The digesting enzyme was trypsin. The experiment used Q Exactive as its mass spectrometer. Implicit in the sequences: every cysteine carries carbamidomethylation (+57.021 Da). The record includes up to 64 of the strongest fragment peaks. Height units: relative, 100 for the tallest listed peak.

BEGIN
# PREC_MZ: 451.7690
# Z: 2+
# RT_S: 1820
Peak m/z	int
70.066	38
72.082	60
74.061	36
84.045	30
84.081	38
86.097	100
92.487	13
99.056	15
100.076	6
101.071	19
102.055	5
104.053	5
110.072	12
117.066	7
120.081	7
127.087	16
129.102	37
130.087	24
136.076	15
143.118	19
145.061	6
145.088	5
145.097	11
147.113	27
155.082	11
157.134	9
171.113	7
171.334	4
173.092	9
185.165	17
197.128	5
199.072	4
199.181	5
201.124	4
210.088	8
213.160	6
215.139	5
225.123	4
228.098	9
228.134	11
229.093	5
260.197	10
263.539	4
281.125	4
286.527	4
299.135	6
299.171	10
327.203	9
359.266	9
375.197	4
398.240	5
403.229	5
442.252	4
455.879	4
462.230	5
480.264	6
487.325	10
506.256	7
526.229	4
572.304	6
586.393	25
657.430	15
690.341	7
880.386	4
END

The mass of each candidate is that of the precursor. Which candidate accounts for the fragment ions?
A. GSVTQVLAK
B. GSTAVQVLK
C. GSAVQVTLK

Answer: B

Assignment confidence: 0.99
Assignments:
| m/z | ion |
|---|---|
| 147.113 | y1 +K |
| 260.197 | y2 +L |
| 359.266 | y3 +V |
| 487.325 | y4 +Q |
| 586.393 | y5 +V |
| 657.430 | y6 +A |
| 145.061 | b2 +GS |
| 129.102 | y1-H2O |
| 130.087 | y1-NH3 |
| 228.098 | b3-H2O |
| 299.135 | b4-H2O |
| 117.066 | a2 |
| 299.171 | int(AVQ) |
| 327.203 | int(VQV) |
| 398.240 | int(AVQV) |
| 72.082 | Imm-V |
| 74.061 | Imm-T |
| 84.045 | Imm-Q-NH3 |
| 84.081 | Imm-K-NH3 |
| 86.097 | Imm-L/I |
| 101.071 | Imm-Q |